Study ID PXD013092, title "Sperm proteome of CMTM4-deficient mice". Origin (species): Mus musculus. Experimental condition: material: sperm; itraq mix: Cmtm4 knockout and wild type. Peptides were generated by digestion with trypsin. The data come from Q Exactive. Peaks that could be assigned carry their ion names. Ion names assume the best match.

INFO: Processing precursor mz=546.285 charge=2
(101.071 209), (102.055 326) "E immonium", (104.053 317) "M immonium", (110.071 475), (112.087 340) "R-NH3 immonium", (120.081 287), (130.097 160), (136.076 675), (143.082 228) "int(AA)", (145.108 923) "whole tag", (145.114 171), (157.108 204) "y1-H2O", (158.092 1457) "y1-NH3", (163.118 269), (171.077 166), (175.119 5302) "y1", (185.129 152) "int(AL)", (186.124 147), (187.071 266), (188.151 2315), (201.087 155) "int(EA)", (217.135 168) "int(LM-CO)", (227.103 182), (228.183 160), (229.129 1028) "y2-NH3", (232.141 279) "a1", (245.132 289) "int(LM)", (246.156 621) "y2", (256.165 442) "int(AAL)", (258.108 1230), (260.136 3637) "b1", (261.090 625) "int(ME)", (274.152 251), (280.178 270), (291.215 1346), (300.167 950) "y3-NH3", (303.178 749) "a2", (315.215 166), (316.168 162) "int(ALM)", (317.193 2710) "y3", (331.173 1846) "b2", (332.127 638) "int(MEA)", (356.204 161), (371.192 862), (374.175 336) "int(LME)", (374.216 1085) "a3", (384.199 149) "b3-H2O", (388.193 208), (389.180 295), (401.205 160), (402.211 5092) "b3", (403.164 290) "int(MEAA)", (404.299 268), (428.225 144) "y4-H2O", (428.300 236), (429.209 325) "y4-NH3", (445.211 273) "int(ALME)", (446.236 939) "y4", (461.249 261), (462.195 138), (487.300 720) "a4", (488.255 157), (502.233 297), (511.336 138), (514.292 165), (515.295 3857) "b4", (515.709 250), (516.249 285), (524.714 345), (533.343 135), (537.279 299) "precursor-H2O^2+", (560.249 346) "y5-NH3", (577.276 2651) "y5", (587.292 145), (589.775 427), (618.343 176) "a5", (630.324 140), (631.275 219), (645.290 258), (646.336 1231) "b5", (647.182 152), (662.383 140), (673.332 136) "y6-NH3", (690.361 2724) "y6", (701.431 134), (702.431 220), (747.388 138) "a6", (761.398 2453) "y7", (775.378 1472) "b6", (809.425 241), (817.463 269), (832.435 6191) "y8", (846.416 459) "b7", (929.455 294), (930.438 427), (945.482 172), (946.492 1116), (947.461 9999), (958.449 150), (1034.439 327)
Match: (itraq4)-DAALMEAAR
Confidence: almost certain
Modified residues: an iTRAQ 4-plex tag on the N-terminus
Cleavages seen: 8 of 8
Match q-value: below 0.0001
Residues whose order the peaks leave open: none